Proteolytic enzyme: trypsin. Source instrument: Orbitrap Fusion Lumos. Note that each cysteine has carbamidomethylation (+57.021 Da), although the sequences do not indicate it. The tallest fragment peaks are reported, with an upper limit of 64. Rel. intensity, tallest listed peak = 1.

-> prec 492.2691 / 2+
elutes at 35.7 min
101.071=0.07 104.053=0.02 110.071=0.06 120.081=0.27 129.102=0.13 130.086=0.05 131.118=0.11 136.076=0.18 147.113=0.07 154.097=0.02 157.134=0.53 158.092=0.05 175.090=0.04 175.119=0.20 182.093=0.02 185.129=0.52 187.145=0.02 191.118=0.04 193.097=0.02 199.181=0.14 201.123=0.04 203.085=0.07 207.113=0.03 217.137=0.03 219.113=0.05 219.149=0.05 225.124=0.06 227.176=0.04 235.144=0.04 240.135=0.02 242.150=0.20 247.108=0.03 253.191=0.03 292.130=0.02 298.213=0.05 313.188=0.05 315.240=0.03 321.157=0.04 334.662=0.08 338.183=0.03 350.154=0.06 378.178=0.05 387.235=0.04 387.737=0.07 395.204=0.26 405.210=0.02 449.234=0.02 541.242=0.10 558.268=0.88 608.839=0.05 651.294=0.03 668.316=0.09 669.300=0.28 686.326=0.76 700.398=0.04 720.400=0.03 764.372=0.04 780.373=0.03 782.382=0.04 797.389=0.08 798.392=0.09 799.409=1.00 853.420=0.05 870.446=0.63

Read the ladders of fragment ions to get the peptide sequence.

The neutral mass of the precursor (m/z 492.2691, 2+) is 982.524 Da.

y series, reading in from the C-terminus, initial value water plus a proton (19.018):
y1 175.119: +156.101 = R
y2 338.183: +163.064 = Y
y3 395.204: +57.021 = G
y4 558.268: +163.064 = Y
y5 686.326: +128.058 = Q
y6 799.409: +113.083 = L/I
y7 870.446: +71.037 = A
Spacing between the final y ion and MH+: 113.08 = L/I

We read the b series from the N-terminus, starting from a proton (1.007):
b2 185.129: +184.122 = possibly A + L/I
b3 298.213: +113.084 = L/I

This spectrum was matched to LALQYGYR, which has a computed mass of 982.524 Da. These steps cannot tell L from I.

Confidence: confident
Explained peaks:
175.119  y(1)
338.183  y(2)
395.204  y(3)
558.268  y(4)
686.326  y(5)
799.409  y(6)
870.446  y(7)
185.129  b(2)
298.213  b(3)
158.092  y(1)-NH3
321.157  y(2)-NH3
378.178  y(3)-NH3
541.242  y(4)-NH3
669.300  y(5)-NH3
782.382  y(6)-NH3
853.420  y(7)-NH3
157.134  a(2)
242.150  internal LQ
292.130  internal QY
313.188  internal ALQ
405.210  internal LQY
101.071  immonium Q
136.076  immonium Y